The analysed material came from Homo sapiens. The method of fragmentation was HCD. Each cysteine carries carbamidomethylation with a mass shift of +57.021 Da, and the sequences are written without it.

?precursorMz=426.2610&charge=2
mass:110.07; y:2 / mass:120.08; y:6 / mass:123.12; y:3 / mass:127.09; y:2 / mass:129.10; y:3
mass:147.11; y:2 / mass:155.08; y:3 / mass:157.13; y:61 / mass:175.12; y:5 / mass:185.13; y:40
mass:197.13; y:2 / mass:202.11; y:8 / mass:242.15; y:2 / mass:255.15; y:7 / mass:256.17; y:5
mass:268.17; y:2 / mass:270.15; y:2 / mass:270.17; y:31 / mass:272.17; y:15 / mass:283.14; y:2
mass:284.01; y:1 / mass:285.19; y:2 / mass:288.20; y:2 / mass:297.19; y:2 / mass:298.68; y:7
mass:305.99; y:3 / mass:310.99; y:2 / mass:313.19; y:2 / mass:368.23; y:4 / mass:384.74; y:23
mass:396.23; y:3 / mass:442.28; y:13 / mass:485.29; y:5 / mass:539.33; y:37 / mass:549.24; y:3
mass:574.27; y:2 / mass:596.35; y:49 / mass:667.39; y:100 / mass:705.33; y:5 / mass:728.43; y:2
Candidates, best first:
#1 ALAGPGIPR (firm)
Molecular formula: C38H66N12O10 | Precursor error: +5.8 ppm | Matched intensity: 83% | From protein: Transducin-like enhancer protein 3 (TLE3, Q04726) | Measured neutral mass: 850.507 Da | Residues the ladder does not order: A1-L2, G6-I7
Explained peaks: y1 at 175.12, y2 at 272.17, y4 at 442.28, y5 at 539.33, y5^2+ at 270.17, y6 at 596.35, y6^2+ at 298.68, y7 at 667.39, b2 at 185.13, b3 at 256.17, b4 at 313.19, y2-NH3 at 255.15, y3-NH3 at 368.23, a2 at 157.13, a4 at 285.19, int GP-CO at 127.09, int GP at 155.08, int LAG at 242.15, int PGI at 268.17, int AGPG at 283.14